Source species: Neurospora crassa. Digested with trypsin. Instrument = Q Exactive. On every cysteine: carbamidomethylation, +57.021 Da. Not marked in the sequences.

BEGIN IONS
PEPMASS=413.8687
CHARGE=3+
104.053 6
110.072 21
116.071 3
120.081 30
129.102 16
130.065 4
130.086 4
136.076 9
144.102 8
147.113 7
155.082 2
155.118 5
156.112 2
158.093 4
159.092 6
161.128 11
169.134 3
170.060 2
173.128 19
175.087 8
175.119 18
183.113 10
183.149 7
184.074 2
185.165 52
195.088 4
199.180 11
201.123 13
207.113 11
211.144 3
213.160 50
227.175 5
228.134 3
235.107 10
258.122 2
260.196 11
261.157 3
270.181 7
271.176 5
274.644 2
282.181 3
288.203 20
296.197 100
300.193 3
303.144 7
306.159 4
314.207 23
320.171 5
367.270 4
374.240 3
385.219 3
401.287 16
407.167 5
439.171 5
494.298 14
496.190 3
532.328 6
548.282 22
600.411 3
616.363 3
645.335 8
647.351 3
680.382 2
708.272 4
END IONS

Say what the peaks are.
175.12: y1 | 288.20: y2 | 401.29: y3 | 532.33: y4 | 647.35: y5 | 439.17: b3 | 496.19: b4 | 708.27: b6 | 158.09: y1-NH3 | 271.18: y2-NH3 | 104.05: imm M | 110.07: imm H | 159.09: imm W

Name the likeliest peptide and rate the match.
DWHGPDMLLR
Conf.: 99%

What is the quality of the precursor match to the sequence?
Referenced to the computed m/z of 413.8695, the error is -1.9 ppm.

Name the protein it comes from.
Histidine--tRNA ligase, mitochondrial (NCU06914, Q7S3D9), residues 95 to 104.